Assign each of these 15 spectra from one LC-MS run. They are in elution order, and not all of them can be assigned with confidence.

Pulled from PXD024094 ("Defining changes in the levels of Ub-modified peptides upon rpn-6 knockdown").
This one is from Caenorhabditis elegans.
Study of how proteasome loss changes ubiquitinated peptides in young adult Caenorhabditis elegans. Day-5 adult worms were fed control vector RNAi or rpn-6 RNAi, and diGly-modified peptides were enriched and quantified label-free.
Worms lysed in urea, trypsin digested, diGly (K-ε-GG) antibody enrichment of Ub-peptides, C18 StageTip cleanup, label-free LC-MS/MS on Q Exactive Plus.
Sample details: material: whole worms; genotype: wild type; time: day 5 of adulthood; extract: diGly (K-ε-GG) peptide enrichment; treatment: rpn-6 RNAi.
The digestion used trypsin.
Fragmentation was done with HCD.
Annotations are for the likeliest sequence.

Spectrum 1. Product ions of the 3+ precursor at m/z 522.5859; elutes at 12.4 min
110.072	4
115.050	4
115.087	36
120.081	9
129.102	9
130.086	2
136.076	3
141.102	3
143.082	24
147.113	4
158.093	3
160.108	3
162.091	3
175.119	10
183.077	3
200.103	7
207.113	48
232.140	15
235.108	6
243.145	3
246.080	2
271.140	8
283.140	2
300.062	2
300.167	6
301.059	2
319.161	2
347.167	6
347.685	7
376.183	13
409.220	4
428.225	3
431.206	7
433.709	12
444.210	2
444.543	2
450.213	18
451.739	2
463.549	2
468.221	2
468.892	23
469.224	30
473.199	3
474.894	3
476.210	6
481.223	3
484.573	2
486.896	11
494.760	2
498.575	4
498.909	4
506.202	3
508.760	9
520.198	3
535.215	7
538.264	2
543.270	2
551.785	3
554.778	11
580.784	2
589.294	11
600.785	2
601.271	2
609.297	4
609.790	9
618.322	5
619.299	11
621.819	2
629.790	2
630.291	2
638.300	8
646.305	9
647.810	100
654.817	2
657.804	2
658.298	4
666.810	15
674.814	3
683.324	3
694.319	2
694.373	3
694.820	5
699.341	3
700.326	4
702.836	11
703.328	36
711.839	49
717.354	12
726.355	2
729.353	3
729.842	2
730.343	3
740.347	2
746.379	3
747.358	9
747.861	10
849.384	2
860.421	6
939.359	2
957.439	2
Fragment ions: 647.810 y10 2+; 711.839 y11 2+; 207.113 internal AY-CO; 703.328 y11-NH3 2+; 115.087 a2; 143.082 b2; 433.709 y7 2+; 554.778 y8 2+; 619.299 y9 2+; 702.836 y11-H2O 2+; 747.861 y12 2+ 13C; 175.119 y1; 747.358 y12 2+; 271.140 b3; 200.103 internal AQ; 347.685 y5 2+; 235.108 internal AY; 300.167 internal K(gg)G; 498.909 y12 3+ 13C; 498.575 y12 3+; 409.220 y3; 474.894 y11 3+; 699.341 b6; 243.145 a3; 158.093 y1-NH3; 136.076 imm(Y); 849.384 y7-NH3; 538.264 y4
Rank 1: AAQGEK(gg)GDREAYR isolated at M+1 (confidence 99%)
Calculated mass: 1563.7390 Da
Measured neutral mass: 1564.736 Da (M+1 peak)

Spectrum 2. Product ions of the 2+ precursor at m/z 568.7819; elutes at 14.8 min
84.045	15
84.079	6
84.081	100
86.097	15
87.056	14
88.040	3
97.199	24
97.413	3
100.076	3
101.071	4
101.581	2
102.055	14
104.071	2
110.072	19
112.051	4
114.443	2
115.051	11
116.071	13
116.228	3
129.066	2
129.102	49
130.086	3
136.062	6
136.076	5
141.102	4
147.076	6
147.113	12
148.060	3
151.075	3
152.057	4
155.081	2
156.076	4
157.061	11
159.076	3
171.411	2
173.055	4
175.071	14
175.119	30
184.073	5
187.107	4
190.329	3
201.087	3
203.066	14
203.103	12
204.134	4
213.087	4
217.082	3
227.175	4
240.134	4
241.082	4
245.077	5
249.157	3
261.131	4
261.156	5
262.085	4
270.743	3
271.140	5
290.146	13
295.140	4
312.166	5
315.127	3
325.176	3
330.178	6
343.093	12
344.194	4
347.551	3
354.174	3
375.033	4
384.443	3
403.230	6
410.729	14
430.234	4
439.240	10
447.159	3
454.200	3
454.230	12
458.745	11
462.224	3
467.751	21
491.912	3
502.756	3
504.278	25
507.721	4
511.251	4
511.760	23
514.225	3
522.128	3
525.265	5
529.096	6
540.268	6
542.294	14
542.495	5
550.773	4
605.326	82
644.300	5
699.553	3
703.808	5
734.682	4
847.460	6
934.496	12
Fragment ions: 605.326 y5; 175.119 y1; 504.278 y4; 467.751 y7 2+; 86.097 imm(L/I); 203.066 b2; 175.071 a2; 290.146 y2; 934.496 y7; 458.745 y7-H2O 2+; 403.230 y3; 847.460 y6; 525.265 y8 2+; 514.225 b4-H2O; 88.040 imm(D)
Rank 1: SDSK(gg)TTIDR (confidence 99%)
Calculated mass: 1135.5469 Da
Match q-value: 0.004
Measured neutral mass: 1135.549 Da
Peptide ends: one end was not made by the enzyme

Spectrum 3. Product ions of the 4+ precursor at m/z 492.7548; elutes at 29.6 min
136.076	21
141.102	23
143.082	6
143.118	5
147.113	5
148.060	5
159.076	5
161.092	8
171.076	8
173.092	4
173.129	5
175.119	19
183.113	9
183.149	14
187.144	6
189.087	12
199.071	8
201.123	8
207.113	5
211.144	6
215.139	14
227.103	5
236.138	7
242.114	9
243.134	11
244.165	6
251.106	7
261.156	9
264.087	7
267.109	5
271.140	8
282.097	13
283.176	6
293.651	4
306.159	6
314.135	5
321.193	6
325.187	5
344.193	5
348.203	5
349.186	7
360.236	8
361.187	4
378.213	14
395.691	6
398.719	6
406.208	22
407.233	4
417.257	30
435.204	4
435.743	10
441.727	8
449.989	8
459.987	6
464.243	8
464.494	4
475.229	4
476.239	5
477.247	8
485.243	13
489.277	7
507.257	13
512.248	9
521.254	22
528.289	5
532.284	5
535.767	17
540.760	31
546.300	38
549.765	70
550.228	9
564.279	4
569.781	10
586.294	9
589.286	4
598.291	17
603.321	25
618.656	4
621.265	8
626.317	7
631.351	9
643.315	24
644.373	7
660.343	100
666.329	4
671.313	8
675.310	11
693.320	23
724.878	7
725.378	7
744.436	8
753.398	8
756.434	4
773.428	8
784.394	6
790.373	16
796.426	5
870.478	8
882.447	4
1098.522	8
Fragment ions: 660.343 y4; 549.765 b8 2+; 546.300 y3; 540.760 b8-H2O 2+; 417.257 y2; 643.315 y4-NH3; 693.320 internal PIHESE; 406.208 b2; 136.076 imm(Y); 175.119 y1; 598.291 b9 2+; 378.213 a2; 183.149 internal PI-CO; 485.243 b7 2+; 435.743 y6 2+; 477.247 internal PIHE; 1098.522 b8; 773.428 y5; 870.478 y6; 441.727 b6 2+; 753.398 b5; 211.144 internal PI; 476.239 b7-H2O 2+; 267.109 internal HE; 528.289 y3-H2O; 227.103 internal EP; 325.187 internal PLN; 314.135 internal SEP; 348.203 internal PIH; 589.286 b9-H2O 2+; 564.279 internal PIHES; 882.447 b6
Rank 1: K(gg)YPIHESEPLNEK(gg)R (confidence 85%); or none of these (confidence 15%)
Calculated mass: 1966.9861 Da
Measured neutral mass: 1966.990 Da

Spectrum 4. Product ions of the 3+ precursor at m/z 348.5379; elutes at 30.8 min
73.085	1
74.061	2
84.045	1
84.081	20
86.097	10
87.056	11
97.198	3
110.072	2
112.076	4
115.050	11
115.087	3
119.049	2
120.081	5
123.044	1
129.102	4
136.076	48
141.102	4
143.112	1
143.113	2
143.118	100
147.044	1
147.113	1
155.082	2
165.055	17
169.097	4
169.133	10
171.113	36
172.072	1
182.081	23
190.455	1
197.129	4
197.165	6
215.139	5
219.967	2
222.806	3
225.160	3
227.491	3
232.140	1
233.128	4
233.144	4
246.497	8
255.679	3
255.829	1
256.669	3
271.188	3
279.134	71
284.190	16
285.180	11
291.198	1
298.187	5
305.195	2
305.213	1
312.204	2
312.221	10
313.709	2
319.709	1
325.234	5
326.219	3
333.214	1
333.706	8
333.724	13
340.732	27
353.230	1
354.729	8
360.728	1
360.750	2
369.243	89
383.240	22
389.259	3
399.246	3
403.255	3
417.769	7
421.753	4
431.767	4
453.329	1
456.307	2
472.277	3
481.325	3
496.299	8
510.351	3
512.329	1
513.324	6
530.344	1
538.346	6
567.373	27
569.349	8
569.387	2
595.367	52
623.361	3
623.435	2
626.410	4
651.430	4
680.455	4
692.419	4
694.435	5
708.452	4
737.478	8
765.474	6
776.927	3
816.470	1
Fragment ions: 143.118 a2; 279.134 y2; 595.367 internal VK(gg)RP; 136.076 imm(Y); 171.113 b2; 182.081 y1; 383.240 b6 2+; 285.180 b4 2+; 737.478 a6; 333.706 b5 2+; 569.349 b4; 496.299 internal K(gg)RP; 765.474 b6; 431.767 b7 2+; 353.230 internal RPV
Rank 1: AVK(gg)RPVPY (confidence 95%)
Calculated mass: 1042.5924 Da
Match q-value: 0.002
Measured neutral mass: 1042.592 Da
Peptide ends: one end was not made by the enzyme

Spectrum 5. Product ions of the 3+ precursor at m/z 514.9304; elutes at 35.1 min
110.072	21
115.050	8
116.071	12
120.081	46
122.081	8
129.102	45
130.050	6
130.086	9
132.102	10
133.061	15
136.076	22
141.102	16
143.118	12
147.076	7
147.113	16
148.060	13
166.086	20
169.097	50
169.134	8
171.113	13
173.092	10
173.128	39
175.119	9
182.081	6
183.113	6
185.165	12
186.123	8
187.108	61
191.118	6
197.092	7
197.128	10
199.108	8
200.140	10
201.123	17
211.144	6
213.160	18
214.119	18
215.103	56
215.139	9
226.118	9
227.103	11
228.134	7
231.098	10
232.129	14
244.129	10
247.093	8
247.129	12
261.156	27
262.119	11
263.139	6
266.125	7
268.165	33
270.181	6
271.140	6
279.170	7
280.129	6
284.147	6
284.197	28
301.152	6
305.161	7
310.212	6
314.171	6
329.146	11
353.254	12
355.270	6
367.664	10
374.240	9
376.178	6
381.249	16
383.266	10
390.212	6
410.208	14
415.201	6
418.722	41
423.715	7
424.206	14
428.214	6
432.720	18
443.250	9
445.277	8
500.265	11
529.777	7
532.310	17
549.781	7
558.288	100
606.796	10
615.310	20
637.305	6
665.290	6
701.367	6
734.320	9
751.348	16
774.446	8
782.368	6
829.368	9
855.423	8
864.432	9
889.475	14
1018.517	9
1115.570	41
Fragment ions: 558.288 y9 2+; 187.108 a2; 215.103 b2; 129.102 y1-H2O; 1115.570 y9; 261.156 y2; 615.310 y10 2+; 532.310 y5; 147.113 y1; 889.475 y7; 329.146 internal DVN; 244.129 y2-NH3; 606.796 y10-NH3 2+; 374.240 y3; 130.086 y1-NH3; 1018.517 y8; 774.446 y6; 445.277 y4; 549.781 y9-NH3 2+; 197.092 b2-H2O; 428.214 b4; 314.171 b3
Rank 1: VDVNPEDK(gg)SALNK (confidence 99%)
Calculated mass: 1541.7685 Da
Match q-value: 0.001
Measured neutral mass: 1541.769 Da
Peptide ends: one end was not made by the enzyme

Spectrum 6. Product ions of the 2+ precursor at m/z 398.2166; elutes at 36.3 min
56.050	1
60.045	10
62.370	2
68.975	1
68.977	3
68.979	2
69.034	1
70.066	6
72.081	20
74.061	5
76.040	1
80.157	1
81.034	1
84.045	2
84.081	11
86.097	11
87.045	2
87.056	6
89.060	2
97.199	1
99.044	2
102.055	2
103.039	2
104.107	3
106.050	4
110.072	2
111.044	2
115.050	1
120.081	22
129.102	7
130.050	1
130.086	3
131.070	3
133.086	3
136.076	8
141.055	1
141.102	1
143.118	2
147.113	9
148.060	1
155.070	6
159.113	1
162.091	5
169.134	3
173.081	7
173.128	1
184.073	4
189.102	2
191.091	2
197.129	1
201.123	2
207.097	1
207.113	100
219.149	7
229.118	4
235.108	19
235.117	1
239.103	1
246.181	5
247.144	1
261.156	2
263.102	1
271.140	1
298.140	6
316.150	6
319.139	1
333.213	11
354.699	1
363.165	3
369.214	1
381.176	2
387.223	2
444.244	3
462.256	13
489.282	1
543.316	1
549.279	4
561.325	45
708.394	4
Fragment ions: 207.113 a2; 561.325 y5; 120.081 imm(F); 72.081 imm(V); 235.108 b2; 462.256 y4; 333.213 y3; 84.081 imm(K-NH3); 60.045 a1; 147.113 y1; 219.149 internal FV-CO; 129.102 y1-H2O; 298.140 internal VES-H2O; 316.150 internal VES; 246.181 y2; 229.118 internal VE; 708.394 y6; 130.086 y1-NH3; 444.244 y4-H2O; 102.055 imm(E); 201.123 internal VE-CO; 84.045 imm(E-H2O); 247.144 internal FV; 543.316 y5-H2O; 354.699 y6 2+
Rank 1: SFVESVK (confidence 99%)
Calculated mass: 794.4174 Da
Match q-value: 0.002
Measured neutral mass: 794.419 Da
Peptide ends: one end was not made by the enzyme

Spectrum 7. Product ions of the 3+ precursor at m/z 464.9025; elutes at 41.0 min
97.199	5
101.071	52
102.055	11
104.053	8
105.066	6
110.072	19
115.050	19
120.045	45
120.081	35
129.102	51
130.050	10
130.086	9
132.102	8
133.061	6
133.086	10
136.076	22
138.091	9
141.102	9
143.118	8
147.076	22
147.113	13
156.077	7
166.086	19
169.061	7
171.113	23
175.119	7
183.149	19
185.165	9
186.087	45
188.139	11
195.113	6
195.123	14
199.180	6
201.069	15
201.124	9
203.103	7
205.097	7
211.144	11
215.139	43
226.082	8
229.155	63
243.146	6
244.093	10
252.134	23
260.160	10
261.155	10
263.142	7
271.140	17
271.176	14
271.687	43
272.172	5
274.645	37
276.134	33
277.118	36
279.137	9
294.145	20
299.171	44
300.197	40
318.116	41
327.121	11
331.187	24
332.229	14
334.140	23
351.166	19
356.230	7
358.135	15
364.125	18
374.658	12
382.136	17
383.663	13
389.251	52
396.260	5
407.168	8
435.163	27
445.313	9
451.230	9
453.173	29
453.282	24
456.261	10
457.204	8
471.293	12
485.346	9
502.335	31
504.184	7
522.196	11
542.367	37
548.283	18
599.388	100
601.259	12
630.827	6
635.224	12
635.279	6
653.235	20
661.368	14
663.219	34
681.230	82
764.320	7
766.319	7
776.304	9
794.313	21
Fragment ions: 599.388 y4; 681.230 b5; 389.251 y2; 129.102 y1-H2O; 300.197 y4 2+; 663.219 b5-H2O; 502.335 y3; 453.173 b4; 435.163 b4-H2O; 453.282 internal PLK(gg); 794.313 b6; 653.235 a5; 110.072 imm(H); 364.125 b3-H2O; 382.136 b3; 147.113 y1; 102.055 a1; 776.304 b6-H2O; 130.086 y1-NH3; 766.319 a6
Rank 1: EDHAC(nem)IPLK(gg)K (confidence 50%); or EDHAC(nem)IPIK(gg)K (confidence 50%)
Measured neutral mass: 1391.686 Da

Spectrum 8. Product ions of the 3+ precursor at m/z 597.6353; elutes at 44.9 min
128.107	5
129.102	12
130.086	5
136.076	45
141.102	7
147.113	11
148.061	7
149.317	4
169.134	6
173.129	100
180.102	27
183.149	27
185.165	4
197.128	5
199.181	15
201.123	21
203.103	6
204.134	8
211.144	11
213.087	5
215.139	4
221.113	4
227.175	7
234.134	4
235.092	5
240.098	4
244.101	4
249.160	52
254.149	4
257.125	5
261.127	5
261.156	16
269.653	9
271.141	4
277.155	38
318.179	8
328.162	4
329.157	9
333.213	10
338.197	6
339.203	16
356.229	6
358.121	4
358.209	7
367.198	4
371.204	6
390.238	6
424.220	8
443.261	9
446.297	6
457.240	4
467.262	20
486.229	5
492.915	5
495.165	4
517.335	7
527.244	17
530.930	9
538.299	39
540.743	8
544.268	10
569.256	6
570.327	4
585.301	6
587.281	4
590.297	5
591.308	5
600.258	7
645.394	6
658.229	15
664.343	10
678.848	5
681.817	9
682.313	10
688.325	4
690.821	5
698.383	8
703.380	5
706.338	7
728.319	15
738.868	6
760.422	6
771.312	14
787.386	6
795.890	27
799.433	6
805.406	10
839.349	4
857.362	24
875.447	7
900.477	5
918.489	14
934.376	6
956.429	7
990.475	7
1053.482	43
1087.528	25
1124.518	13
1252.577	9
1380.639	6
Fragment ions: 1087.528 y10; 129.102 y1-H2O; 147.113 y1; 333.213 y3; 544.268 y10 2+; 517.335 y5; 875.447 y8; 990.475 y9; 760.422 y7; 645.394 y6; 446.297 y4; 197.128 b2-CH4SO; 590.297 b4; 261.127 b2; 703.380 b5; 130.086 y1-NH3; 591.308 p-H2O 3+; 215.139 y4-NH3 2+
Rank 1: IM(ox)SK(gg)LPDDDQAISVK isolated at M+1 (confidence 90%)
Calculated mass: 1788.8928 Da
Measured neutral mass: 1789.884 Da (M+1 peak)

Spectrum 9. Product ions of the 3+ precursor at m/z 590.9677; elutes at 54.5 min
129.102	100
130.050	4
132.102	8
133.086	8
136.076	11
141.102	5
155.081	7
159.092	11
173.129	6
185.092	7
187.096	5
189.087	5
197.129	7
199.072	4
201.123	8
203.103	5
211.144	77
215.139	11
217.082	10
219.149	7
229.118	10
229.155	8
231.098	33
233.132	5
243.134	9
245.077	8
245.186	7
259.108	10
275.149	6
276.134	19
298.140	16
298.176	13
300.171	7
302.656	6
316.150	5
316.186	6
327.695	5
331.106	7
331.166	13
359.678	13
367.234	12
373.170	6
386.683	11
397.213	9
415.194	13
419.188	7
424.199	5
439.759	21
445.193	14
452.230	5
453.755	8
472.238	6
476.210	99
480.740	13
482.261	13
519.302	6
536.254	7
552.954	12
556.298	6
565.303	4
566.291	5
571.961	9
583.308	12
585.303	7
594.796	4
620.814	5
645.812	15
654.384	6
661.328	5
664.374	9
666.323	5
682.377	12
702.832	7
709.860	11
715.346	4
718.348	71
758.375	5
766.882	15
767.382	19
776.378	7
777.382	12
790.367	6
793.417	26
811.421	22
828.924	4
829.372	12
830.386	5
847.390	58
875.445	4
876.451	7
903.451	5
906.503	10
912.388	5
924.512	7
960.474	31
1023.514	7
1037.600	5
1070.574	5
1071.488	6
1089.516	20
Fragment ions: none
Rank 1: unidentified
Measured neutral mass: 1769.881 Da

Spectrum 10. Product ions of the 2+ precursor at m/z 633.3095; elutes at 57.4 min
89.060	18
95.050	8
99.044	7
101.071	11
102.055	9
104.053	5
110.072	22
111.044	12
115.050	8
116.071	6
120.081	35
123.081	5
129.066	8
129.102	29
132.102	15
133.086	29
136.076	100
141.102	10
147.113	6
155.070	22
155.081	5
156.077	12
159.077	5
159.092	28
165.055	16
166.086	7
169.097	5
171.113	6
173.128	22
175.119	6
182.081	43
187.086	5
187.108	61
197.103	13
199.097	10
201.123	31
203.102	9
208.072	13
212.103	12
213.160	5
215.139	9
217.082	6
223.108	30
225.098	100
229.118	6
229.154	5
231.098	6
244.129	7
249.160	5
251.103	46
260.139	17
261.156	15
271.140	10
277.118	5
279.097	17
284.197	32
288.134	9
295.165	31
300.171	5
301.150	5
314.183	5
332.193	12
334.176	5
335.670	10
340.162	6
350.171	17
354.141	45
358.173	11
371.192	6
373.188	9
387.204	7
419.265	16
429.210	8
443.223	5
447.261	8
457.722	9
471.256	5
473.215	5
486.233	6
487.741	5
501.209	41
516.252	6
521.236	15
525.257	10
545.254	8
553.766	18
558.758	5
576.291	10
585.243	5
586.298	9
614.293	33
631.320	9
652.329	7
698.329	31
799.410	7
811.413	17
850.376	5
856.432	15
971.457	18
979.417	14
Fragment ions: 225.098 b2; 136.076 imm(Y); 354.141 b3; 501.209 b4; 120.081 imm(F); 614.293 b5; 295.165 y2; 110.072 imm(H); 971.457 b7; 521.236 internal K(gg)DY; 132.102 y1; 856.432 b6; 197.103 a2; 586.298 a5; 102.055 imm(E); 652.329 y4; 486.233 b7 2+; 473.215 a4; 558.758 b8-H2O 2+; 471.256 internal IK(gg)D
Rank 1: SHEFIK(gg)DYL (confidence 99%)
Calculated mass: 1264.6088 Da
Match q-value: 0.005
Measured neutral mass: 1264.604 Da
Peptide ends: one end was not made by the enzyme

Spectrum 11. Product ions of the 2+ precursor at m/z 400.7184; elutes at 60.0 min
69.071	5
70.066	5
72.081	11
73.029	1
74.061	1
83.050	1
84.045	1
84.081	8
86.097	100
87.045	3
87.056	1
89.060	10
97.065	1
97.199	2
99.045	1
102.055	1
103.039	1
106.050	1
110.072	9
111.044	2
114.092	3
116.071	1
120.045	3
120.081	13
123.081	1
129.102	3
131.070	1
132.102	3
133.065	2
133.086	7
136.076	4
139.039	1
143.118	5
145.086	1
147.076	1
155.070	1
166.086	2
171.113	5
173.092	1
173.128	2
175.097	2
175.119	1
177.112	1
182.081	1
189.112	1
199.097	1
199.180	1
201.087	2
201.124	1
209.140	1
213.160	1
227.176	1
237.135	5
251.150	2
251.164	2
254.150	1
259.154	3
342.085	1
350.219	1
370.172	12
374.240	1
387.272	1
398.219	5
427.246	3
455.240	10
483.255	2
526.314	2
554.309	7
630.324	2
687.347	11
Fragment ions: 86.097 imm(L/I); 120.081 imm(F); 370.172 y3; 72.081 imm(V); 687.347 y6; 455.240 internal GFIH; 110.072 imm(H); 171.113 b2; 237.135 internal HV; 143.118 a2; 398.219 internal FIH; 251.150 internal IH; 483.255 y4; 630.324 y5; 209.140 internal HV-CO; 350.219 internal IHV
Rank 1: IGFIHVD (confidence 50%); or none of these (confidence 50%)
Measured neutral mass: 799.422 Da

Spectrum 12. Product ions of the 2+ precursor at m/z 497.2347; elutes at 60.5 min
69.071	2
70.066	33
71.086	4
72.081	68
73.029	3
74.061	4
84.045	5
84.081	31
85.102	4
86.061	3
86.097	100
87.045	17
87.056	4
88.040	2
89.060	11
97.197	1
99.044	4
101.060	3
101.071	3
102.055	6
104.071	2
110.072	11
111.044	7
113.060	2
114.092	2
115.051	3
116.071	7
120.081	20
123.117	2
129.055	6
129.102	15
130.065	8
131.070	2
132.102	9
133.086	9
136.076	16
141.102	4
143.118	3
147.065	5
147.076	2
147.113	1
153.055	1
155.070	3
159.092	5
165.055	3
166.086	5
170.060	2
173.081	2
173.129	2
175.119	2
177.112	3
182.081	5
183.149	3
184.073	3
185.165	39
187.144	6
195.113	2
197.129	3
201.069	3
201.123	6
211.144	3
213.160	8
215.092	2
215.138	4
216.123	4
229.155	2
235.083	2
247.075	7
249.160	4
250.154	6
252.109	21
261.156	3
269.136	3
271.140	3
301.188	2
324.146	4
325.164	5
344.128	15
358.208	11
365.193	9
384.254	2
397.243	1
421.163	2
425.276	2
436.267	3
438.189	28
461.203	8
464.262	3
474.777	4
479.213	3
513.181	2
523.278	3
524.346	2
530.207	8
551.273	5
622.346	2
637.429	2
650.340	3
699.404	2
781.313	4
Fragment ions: none
Rank 1: no confident match
Measured neutral mass: 992.455 Da

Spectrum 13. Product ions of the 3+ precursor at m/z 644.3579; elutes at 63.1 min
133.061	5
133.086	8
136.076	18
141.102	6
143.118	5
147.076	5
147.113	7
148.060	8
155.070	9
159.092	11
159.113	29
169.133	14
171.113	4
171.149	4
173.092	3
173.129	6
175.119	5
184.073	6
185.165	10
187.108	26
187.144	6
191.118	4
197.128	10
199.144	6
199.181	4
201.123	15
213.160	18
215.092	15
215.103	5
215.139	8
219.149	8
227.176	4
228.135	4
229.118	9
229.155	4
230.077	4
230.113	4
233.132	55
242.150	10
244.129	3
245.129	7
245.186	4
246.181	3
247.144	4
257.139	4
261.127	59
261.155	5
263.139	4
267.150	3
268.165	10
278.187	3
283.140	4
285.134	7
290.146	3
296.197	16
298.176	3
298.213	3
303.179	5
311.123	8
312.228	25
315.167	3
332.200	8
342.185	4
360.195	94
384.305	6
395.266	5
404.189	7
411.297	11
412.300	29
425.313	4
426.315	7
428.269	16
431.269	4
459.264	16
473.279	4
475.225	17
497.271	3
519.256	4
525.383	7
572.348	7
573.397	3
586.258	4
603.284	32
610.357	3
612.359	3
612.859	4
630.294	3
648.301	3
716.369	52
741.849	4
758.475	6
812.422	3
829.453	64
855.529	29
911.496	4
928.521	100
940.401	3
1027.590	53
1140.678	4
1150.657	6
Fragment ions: none
Rank 1: not identified
Measured neutral mass: 1930.052 Da

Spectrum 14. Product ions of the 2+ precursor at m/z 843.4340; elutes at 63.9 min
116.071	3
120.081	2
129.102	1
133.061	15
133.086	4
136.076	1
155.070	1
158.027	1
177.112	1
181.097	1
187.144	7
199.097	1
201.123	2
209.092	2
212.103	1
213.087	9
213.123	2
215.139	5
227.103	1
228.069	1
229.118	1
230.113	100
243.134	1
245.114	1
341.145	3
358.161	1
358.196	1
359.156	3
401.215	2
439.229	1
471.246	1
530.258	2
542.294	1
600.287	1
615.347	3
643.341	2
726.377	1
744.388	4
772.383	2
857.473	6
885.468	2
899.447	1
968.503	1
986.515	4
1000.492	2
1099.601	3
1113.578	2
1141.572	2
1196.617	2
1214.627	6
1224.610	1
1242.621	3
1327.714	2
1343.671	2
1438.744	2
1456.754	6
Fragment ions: 230.113 y2; 133.061 y1; 213.087 y2-NH3; 187.144 a2; 1214.627 b10; 1456.754 b12; 857.473 b7; 215.139 b2; 986.515 b8; 744.388 b6; 359.156 y3; 1099.601 b9; 615.347 b5; 341.145 y3-H2O; 209.092 internal EP-H2O; 1327.714 b11; 1438.744 b12-H2O; 1196.617 b10-H2O; 530.258 internal TGK(gg)E; 201.123 internal LD-CO; 401.215 internal TGK(gg); 243.134 internal EI; 358.161 internal ELD; 542.294 internal GK(gg)EI; 229.118 internal LD; 471.246 internal IELD; 968.503 b8-H2O; 726.377 b6-H2O; 227.103 internal EP; 212.103 y2-H2O
Rank 1: TLTGK(gg)EIELDIEPN (confidence 99%)
Calculated mass: 1684.8519 Da
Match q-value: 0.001
Measured neutral mass: 1684.853 Da
Peptide ends: one end was not made by the enzyme

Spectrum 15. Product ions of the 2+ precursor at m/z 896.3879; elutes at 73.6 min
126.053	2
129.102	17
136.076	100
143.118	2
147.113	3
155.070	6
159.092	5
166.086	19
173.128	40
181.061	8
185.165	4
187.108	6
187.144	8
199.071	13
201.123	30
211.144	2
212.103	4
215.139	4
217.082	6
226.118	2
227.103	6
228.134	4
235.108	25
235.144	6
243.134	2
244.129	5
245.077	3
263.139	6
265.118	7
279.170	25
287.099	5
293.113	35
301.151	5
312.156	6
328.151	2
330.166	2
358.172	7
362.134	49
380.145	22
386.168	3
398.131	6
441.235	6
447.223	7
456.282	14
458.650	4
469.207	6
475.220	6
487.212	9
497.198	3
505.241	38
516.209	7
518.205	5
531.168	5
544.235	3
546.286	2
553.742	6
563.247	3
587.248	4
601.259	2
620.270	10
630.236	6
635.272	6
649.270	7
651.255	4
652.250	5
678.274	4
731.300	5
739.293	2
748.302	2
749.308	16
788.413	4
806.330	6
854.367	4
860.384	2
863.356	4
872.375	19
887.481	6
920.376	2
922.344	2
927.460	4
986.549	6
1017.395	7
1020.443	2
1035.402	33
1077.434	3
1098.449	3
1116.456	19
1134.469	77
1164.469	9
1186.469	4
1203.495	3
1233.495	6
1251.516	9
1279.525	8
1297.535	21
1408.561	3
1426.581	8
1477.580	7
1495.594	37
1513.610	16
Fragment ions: 136.076 imm(Y); 1134.469 b10; 362.134 internal YES-H2O; 173.128 internal SI-CO; 505.241 b3; 1495.594 b13-H2O; 293.113 internal YE; 1035.402 b9; 201.123 internal SI; 279.170 y2; 235.108 a2; 380.145 internal YES; 1297.535 b11; 1116.456 b10-H2O; 166.086 y1; 749.308 b5; 1513.610 b13; 199.071 internal ES-H2O; 620.270 b4; 487.212 internal K(gg)DE; 1426.581 b12; 1279.525 b11-H2O; 265.118 internal YE-CO; 358.172 internal K(gg)D; 1017.395 b9-H2O; 649.270 b11 2+; 263.139 internal VY; 312.156 internal ESI-H2O; 806.330 b6; 217.082 internal ES; 469.207 internal K(gg)DE-H2O; 235.144 internal VY-CO; 287.099 internal GGGD; 518.205 b9 2+; 731.300 b5-H2O; 863.356 b7; 544.235 internal K(gg)DEG; 1408.561 b12-H2O; 245.077 internal DE; 920.376 b8; 748.302 b13-H2O 2+; 330.166 internal ESI
Rank 1: DFK(gg)DEGGGDVYESIF (confidence 99%)
Calculated mass: 1790.7635 Da
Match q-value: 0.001
Measured neutral mass: 1790.761 Da
Peptide ends: one end was not made by the enzyme